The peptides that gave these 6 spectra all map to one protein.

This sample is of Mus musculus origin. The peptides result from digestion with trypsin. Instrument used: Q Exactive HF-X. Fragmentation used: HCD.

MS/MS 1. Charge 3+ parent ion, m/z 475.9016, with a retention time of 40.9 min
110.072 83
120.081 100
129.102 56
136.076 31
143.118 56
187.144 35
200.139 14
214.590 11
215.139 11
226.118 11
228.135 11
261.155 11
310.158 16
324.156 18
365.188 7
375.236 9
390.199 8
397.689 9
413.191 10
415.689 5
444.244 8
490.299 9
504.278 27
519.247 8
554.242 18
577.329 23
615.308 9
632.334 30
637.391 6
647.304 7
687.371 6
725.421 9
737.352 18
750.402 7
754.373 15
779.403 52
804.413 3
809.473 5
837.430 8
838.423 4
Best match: HQFPHFLEENK (confident, 99%)
Explained peaks:
110.072 83 Imm-H
120.081 100 Imm-F
129.102 56 y1-H2O+
136.076 31 ?
143.118 56 ?
187.144 35 ?
200.139 14 ?
214.590 11 ?
215.139 11 ?
226.118 11 ?
228.135 11 ?
261.155 11 y2+
310.158 16 ?
324.156 18 b5++
365.188 7 ?
375.236 9 ?
390.199 8 y3+
397.689 9 b6++
413.191 10 b3+
415.689 5 ?
444.244 8 ?
490.299 9 ?
504.278 27 ?
519.247 8 y4+
554.242 18 ?
577.329 23 ?
615.308 9 y5-NH3+
632.334 30 y5+
637.391 6 ?
647.304 7 b5+
687.371 6 ?
725.421 9 ?
737.352 18 ?
750.402 7 ?
754.373 15 ?
779.403 52 y6+
804.413 3 ?
809.473 5 ?
837.430 8 ?
838.423 4 ?

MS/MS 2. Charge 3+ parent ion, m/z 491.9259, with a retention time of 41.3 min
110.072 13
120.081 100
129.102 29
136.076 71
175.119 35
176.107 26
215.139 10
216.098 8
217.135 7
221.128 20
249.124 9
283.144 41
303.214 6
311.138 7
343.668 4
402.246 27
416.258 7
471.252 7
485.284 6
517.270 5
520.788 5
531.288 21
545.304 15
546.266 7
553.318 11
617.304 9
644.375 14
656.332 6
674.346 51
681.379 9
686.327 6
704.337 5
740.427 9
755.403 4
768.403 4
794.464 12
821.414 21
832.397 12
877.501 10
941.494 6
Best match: FTNAVM[Oxidation]LQQHIR (confident, 99%)
Explained peaks:
110.072 13 Imm-H
120.081 100 Imm-F
129.102 29 ?
136.076 71 ?
175.119 35 y1+
176.107 26 ?
215.139 10 ?
216.098 8 ?
217.135 7 ?
221.128 20 a2+
249.124 9 b2+
283.144 41 ?
303.214 6 ?
311.138 7 ?
343.668 4 ?
402.246 27 ?
416.258 7 ?
471.252 7 y7++
485.284 6 ?
517.270 5 ?
520.788 5 y8++
531.288 21 ?
545.304 15 ?
546.266 7 ?
553.318 11 y4+
617.304 9 ?
644.375 14 ?
656.332 6 ?
674.346 51 ?
681.379 9 y5+
686.327 6 ?
704.337 5 ?
740.427 9 ?
755.403 4 ?
768.403 4 ?
794.464 12 y6+
821.414 21 ?
832.397 12 ?
877.501 10 y7-CH4SO+
941.494 6 y7+
Likely co-fragmented peptide: M[Oxidation]RLEASQLEGVAR (3+, m/z 492.59): y4+ 402.246, y5+ 531.288, b5+ 617.304, y6+ 644.375, b6+ 704.337, b7+ 832.397

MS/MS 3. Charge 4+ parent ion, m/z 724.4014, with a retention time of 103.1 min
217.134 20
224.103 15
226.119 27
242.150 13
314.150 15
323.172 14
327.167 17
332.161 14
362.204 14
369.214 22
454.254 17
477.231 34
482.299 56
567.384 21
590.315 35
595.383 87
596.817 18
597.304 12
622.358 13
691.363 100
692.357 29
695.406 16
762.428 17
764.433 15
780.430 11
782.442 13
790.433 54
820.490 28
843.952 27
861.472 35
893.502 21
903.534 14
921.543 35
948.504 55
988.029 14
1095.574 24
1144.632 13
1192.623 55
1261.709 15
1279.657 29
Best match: LPSALLPQTPGSVLLQSPFSAVTLDQSK (confident, 99%)
Explained peaks:
217.134 20 ?
224.103 15 ?
226.119 27 PQ internal
242.150 13 LQ internal
314.150 15 SPF-H2O internal
323.172 14 ?
327.167 17 PQT internal
332.161 14 SPF internal
362.204 14 y3+
369.214 22 b4+
454.254 17 ?
477.231 34 y4+
482.299 56 b5+
567.384 21 a6+
590.315 35 y5+
595.383 87 b6+
596.817 18 y11++
597.304 12 ?
622.358 13 ?
691.363 100 y6+
692.357 29 ?
695.406 16 ?
762.428 17 ?
764.433 15 ?
780.430 11 ?
782.442 13 ?
790.433 54 y7+
820.490 28 b8+
843.952 27 ?
861.472 35 y8+
893.502 21 ?
903.534 14 b9-H2O+
921.543 35 b9+
948.504 55 y9+
988.029 14 ?
1095.574 24 y10+
1144.632 13 b12-H2O+
1192.623 55 y11+
1261.709 15 b13+
1279.657 29 y12+

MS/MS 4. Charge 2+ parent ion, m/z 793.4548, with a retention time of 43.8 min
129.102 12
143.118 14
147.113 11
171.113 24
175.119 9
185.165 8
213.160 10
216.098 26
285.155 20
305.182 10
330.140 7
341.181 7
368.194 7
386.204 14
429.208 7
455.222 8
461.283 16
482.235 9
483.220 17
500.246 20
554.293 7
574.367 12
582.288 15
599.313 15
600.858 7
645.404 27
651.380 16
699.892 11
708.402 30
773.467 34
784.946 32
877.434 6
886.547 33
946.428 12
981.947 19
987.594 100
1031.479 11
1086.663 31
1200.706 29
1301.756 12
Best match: VANTNVTLQALRGTK (confident, 99%)
Explained peaks:
129.102 12 y1-H2O+
143.118 14 a2+
147.113 11 y1+
171.113 24 b2+
175.119 9 ?
185.165 8 ?
213.160 10 ?
216.098 26 NT internal
285.155 20 b3+
305.182 10 y3+
330.140 7 NTN internal
341.181 7 ?
368.194 7 b4-H2O+
386.204 14 b4+
429.208 7 NTNV internal
455.222 8 ?
461.283 16 y4+
482.235 9 b5-H2O+
483.220 17 b5-NH3+
500.246 20 b5+
554.293 7 ?
574.367 12 y5+
582.288 15 b6-NH3+
599.313 15 b6+
600.858 7 y11++
645.404 27 y6+
651.380 16 y12++
699.892 11 y13-NH3++
708.402 30 y13++
773.467 34 y7+
784.946 32 p-NH3++
877.434 6 ?
886.547 33 y8+
946.428 12 ?
981.947 19 ?
987.594 100 y9+
1031.479 11 ?
1086.663 31 y10+
1200.706 29 y11+
1301.756 12 y12+

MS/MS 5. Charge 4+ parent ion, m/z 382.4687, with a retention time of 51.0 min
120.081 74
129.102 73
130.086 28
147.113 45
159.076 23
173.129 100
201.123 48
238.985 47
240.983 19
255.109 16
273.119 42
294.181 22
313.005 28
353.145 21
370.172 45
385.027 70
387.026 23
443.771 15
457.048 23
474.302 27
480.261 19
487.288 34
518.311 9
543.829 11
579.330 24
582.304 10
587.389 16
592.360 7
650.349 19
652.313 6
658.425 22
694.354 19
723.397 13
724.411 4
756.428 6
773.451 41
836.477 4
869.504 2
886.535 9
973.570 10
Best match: ASNPALSLDALKQAK (confident, 99%)
Explained peaks:
120.081 74 ?
129.102 73 y1-H2O+
130.086 28 y1-NH3+
147.113 45 y1+
159.076 23 b2+
173.129 100 ?
201.123 48 y2-NH3+
238.985 47 ?
240.983 19 ?
255.109 16 b3-H2O+
273.119 42 b3+
294.181 22 ?
313.005 28 ?
353.145 21 b4-NH3+
370.172 45 b4+
385.027 70 ?
387.026 23 ?
443.771 15 y8++
457.048 23 ?
474.302 27 y4+
480.261 19 ?
487.288 34 y9++
518.311 9 ?
543.829 11 y10++
579.330 24 ?
582.304 10 ?
587.389 16 y5+
592.360 7 ?
650.349 19 ?
652.313 6 ?
658.425 22 y6+
694.354 19 ?
723.397 13 ?
724.411 4 ?
756.428 6 y7-NH3+
773.451 41 y7+
836.477 4 ?
869.504 2 y8-NH3+
886.535 9 y8+
973.570 10 y9+

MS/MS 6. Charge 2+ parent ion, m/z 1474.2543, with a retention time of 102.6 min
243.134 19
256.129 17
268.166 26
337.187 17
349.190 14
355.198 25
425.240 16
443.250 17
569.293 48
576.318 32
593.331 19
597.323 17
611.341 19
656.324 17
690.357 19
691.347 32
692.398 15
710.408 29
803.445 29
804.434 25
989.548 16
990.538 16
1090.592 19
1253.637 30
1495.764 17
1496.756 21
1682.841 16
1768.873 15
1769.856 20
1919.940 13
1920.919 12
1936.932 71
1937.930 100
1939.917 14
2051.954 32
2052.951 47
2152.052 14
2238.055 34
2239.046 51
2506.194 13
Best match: ELLSPAVSVDPASWNQYTSVLNGGLAMK (confident, 99%)
Explained peaks:
243.134 19 b2+
256.129 17 SPA internal
268.166 26 PAV internal
337.187 17 ?
349.190 14 y3+
355.198 25 SPAV internal
425.240 16 b4-H2O+
443.250 17 b4+
569.293 48 PAVSVD internal
576.318 32 y6+
593.331 19 b6-H2O+
597.323 17 ?
611.341 19 b6+
656.324 17 ?
690.357 19 y7+
691.347 32 ?
692.398 15 b7-H2O+
710.408 29 b7+
803.445 29 y8+
804.434 25 ?
989.548 16 y10+
990.538 16 ?
1090.592 19 y11+
1253.637 30 ?
1495.764 17 y14+
1496.756 21 y14+ 13C
1682.841 16 ?
1768.873 15 y16+
1769.856 20 ?
1919.940 13 y18-NH3+
1920.919 12 ?
1936.932 71 ?
1937.930 100 ?
1939.917 14 ?
2051.954 32 ?
2052.951 47 ?
2152.052 14 ?
2238.055 34 ?
2239.046 51 ?
2506.194 13 ?

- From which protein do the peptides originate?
  Sal-like protein 4 (Sall4, Q8BX22).

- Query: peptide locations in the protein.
  VANTNVTLQALRGTK (171-185), ASNPALSLDALKQAK (280-294), LPSALLPQTPGSVLLQSPFSAVTLDQSK (331-358), FTNAVMLQQHIR (642-653), ELLSPAVSVDPASWNQYTSVLNGGLAMK (966-993), HQFPHFLEENK (1053-1063).

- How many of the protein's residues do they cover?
  Out of 1067 residues, 109; that is 10%.